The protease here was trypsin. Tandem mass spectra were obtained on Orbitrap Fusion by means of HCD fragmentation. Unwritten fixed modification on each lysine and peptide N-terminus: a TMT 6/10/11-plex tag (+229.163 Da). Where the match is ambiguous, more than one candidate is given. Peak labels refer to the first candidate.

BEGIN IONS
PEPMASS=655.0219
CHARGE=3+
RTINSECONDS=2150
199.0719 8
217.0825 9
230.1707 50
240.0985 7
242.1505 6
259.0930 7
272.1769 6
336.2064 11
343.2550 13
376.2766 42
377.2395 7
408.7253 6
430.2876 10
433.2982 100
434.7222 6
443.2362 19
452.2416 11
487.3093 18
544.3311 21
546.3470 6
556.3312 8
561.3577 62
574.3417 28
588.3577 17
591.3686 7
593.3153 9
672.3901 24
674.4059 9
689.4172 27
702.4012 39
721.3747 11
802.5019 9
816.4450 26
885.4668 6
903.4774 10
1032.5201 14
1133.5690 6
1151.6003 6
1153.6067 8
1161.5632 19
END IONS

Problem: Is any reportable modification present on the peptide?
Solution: The answer is no.

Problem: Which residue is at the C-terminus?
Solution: Lysine [K].

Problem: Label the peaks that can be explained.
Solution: int SE-H2O at 199.0719 | int SE at 217.0825 | tag ion at 230.1707 | int LQ at 242.1505 | int EE at 259.0930 | b1 at 343.2550 | y1 at 376.2766 | b2 at 430.2876 | y2 at 433.2982 | b3 at 487.3093 | y3-NH3 at 544.3311 | a4 at 546.3470 | b4-H2O at 556.3312 | y3 at 561.3577 | b4 at 574.3417 | y4-NH3 at 672.3901 | a5 at 674.4059 | y4 at 689.4172 | b5 at 702.4012 | y5 at 802.5019 | b6 at 816.4450 | b7-H2O at 885.4668 | b7 at 903.4774 | b8 at 1032.5201 | a9 at 1133.5690 | b9 at 1161.5632

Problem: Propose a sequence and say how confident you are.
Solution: LSGSQNSEELQQGK, high